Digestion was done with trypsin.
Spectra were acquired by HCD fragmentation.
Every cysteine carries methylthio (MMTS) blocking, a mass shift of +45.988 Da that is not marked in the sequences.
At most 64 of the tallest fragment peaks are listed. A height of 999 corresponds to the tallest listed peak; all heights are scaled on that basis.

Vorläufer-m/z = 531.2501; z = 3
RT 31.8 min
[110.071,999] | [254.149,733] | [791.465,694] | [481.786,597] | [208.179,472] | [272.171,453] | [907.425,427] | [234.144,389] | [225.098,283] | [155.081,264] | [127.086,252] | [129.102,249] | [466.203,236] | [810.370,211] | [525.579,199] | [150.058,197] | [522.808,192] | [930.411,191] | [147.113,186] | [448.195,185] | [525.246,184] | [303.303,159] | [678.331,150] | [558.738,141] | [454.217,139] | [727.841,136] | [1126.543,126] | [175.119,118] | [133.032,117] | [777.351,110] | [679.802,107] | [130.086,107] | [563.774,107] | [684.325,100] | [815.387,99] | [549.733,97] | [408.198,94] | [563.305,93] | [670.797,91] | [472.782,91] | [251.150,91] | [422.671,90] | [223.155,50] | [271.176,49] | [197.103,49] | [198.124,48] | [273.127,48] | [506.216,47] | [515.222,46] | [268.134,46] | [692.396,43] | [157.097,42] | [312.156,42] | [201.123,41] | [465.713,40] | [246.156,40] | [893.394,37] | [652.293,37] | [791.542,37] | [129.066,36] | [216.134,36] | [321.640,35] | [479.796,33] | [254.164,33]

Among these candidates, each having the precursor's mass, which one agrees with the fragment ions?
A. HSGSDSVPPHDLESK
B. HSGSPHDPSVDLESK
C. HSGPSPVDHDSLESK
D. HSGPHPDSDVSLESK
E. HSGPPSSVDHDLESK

C fits best. The b and y ions that match come to 7 for A, 10 for B, 18 for C, 9 for D and 7 for E.

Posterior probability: 0.99
Fragment ions: imm(H) at 110.071; int GP-CO at 127.086; y1-H2O at 129.102; y1-NH3 at 130.086; y1 at 147.113; int GP at 155.081; a2 at 197.103; int SL at 201.123; y2-H2O at 216.134; b2 at 225.098; y2 at 234.144; b6-H2O++ at 273.127; int PVD at 312.156; y7++ at 408.198; b5-H2O at 448.195; y8++ at 465.713; b5 at 466.203; b10-H2O++ at 506.216; b10++ at 515.222; prec-H2O+++ at 525.246; prec-NH3+++ at 525.579; b11-H2O++ at 549.733; b11++ at 558.738; y5 at 563.305; y10++ at 563.774; b13-H2O++ at 670.797; y6 at 678.331; b13++ at 679.802; y13++ at 684.325; y14++ at 727.841; b8 at 777.351; y7 at 815.387; y8 at 930.411; y10 at 1126.543